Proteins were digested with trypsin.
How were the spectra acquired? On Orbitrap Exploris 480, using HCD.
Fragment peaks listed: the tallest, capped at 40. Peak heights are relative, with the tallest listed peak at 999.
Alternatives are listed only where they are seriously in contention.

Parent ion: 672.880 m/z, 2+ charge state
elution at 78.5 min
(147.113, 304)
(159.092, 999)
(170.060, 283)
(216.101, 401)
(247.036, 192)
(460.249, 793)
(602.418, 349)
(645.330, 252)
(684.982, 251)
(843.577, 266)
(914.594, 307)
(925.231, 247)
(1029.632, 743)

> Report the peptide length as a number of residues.
Its length is 11 residues.

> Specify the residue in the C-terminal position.
K, lysine.

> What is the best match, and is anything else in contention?
WEDAQITLLKK
How sure: 99%

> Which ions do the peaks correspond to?
Imm-W 159.092, y9 1029.632, y5 602.418, y8 914.594, y1 147.113, y7 843.577

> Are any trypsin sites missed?
1 left uncut: after K10.